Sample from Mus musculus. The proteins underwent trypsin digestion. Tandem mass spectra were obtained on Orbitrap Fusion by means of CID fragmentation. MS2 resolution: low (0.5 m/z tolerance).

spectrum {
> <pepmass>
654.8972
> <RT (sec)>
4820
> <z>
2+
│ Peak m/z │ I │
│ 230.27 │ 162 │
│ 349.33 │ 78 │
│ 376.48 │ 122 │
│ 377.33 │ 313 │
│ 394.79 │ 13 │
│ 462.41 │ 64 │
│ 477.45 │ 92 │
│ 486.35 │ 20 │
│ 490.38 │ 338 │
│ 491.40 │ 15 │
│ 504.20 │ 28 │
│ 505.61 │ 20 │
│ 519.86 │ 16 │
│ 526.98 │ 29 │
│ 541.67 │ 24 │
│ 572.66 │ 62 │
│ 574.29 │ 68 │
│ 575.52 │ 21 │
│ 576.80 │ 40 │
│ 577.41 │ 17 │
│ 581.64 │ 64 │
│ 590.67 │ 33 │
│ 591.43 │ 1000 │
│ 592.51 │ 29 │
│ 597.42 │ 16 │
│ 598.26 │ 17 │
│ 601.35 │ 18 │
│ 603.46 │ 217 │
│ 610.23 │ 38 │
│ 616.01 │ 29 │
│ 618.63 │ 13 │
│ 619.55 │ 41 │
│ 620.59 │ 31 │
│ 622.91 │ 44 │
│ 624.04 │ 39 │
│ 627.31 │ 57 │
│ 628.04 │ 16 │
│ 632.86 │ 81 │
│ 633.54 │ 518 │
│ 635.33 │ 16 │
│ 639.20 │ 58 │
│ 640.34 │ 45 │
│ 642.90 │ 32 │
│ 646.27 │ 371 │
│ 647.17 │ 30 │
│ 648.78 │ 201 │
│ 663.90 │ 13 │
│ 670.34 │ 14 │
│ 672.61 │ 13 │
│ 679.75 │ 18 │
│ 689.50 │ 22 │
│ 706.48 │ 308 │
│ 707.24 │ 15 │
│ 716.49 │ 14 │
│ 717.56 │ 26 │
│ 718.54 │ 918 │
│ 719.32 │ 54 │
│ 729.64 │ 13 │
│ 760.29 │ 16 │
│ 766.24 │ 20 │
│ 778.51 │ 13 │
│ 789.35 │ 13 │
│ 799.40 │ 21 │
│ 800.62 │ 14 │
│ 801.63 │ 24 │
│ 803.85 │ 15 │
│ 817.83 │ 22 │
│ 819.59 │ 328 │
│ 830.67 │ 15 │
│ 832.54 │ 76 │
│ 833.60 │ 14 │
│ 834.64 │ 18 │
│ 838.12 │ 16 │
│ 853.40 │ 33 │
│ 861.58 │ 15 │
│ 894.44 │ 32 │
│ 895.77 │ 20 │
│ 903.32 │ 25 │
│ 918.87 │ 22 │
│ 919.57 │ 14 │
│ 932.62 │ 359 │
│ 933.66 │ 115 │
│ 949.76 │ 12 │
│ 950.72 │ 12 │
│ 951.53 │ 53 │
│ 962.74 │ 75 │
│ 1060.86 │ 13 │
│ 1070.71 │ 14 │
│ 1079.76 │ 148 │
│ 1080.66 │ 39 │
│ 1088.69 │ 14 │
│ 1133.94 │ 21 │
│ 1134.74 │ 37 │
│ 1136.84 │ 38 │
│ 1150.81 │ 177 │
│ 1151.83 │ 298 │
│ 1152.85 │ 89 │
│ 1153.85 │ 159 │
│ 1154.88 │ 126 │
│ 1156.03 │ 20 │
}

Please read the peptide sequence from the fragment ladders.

For precursor m/z 654.8972 and charge 2+: neutral mass 1307.780 Da.

Stepping through the y ions from the C-terminus, beginning from water plus a proton (19.018):
y1 376.48: +357.46 = K(+229.16)
y2 477.45: +100.97 = T
y3 591.43: +113.98 = N
y4 706.48: +115.05 = D
y5 819.59: +113.11 = L/I
y6 932.62: +113.03 = L/I
The whole peptide (MH+) lies 376.17 above the last y ion, matching F with the terminal +229.16

b ions in order from the N-terminus, measured from a proton (1.007):
b1 377.33: +376.32 = F with the terminal +229.16
b2 490.38: +113.05 = L/I
b3 603.46: +113.08 = L/I
b4 718.54: +115.08 = D
b5 832.54: +114.00 = N
From the end of the b ladder to the whole peptide (MH+, less water): 458.24 = a gap (could be K(+229.16) + T, in either order)

The match is the peptide (+229.16)-FIIDNTK(+229.16). Its calculated mass is 1307.785 Da. Caveat: nothing in these steps tells L from I.

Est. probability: 95%
Fragment matches: a1 at 349.33; y1 at 376.48; b1 at 377.33; a2 at 462.41; y2 at 477.45; b2 at 490.38; b2 M+1 at 491.40; y3 at 591.43; y3 M+1 at 592.51; b3 at 603.46; precursor-H2O++ at 646.27; y4-NH3 at 689.50; y4 at 706.48; b4 at 718.54; y5-H2O at 801.63; y5 at 819.59; b5 at 832.54; b5 M+1 at 833.60; y6 at 932.62